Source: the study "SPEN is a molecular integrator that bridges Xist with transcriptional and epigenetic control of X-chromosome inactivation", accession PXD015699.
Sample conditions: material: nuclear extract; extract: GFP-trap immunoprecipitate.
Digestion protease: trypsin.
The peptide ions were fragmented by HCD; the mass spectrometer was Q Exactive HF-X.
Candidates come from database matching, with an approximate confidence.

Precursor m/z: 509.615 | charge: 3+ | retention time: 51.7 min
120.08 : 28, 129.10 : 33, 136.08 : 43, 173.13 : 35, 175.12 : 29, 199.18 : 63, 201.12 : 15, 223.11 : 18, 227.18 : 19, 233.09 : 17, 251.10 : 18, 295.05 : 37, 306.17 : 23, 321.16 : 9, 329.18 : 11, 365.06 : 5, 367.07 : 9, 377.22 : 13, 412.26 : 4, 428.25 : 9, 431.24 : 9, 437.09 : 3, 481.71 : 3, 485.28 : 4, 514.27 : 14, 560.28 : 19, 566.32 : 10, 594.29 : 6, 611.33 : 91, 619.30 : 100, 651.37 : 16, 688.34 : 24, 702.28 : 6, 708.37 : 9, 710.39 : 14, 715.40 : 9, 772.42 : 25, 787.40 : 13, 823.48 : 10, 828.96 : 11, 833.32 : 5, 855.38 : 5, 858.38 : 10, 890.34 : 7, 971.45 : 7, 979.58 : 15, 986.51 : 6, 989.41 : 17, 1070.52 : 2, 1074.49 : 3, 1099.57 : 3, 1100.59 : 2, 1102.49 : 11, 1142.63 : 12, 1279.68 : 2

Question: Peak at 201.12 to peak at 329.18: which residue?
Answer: Gap: 128.06 | Match: glutamine (Q) | Residue mass: 128.06

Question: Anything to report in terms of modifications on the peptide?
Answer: No, there is none to report.

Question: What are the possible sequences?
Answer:
  SLQVLAQVQEQQR	99%

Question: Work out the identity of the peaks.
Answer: a2+ at 173.13, y1+ at 175.12, b2+ at 201.12, b3+ at 329.18, b4+ at 428.25, y3+ at 431.24, y4+ at 560.28, y5+ at 688.34, y6+ at 787.40, y8+ at 986.51
Further peaks fit a co-eluting peptide: LLMSDAQHYGVIVPHTTR (4+), giving b2+ at 227.18, y3+ at 377.22, y4+ at 514.27, y5+ at 611.33, y6+ at 710.39, y7+ at 823.48, y10+ at 1142.63